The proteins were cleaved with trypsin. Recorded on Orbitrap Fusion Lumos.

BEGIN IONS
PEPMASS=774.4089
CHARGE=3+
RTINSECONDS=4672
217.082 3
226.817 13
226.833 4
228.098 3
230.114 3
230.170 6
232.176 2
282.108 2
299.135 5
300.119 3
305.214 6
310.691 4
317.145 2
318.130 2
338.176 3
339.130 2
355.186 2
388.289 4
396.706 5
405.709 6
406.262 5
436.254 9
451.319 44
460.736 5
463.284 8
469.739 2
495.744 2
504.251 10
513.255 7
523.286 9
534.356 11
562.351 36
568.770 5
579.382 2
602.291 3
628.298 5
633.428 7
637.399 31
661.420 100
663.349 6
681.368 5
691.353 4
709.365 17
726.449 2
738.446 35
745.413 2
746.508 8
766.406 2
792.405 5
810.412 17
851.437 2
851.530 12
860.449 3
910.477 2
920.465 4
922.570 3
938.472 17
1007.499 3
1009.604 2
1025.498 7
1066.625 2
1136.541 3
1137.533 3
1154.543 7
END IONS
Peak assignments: 451.319 (y1 +K(+304.21)); 637.399 (y2 +W); 738.446 (y3 +T); 851.530 (y4 +I); 922.570 (y5 +A); 1009.604 (y6 +S); 1066.625 (y7 +G); 436.254 (b1 +(+304.21)-M); 523.286 (b2 +S); 709.365 (b3 +W); 810.412 (b4 +T); 938.472 (b5 +Q); 1025.498 (b6 +S); 1154.543 (b7 +E); 310.691 (y2-NH3 2+); 691.353 (b3-H2O); 792.405 (b4-H2O); 920.465 (b5-H2O); 1007.499 (b6-H2O); 1136.541 (b7-H2O); 681.368 (a3); 910.477 (a5); 217.082 (int. SE); 230.114 (int. TQ); 299.135 (int. TQS-H2O); 300.119 (int. SET-H2O); 317.145 (int. TQS); 318.130 (int. SET); 305.214 (intact tag)
Leading candidate: (+304.21)-MSWTQSETGSAITWK(+304.21) (very high, 99%)
Modified residues: a TMTpro tag on the N-terminus and a TMTpro tag on K15
Molecular formula: C91[13C]14H163N21[15N]4O31S
Precursor mass error: +1.3 ppm
Matched intensity: 48%
Cleavages seen: 14 of 14
Order not fixed by the main ion series: none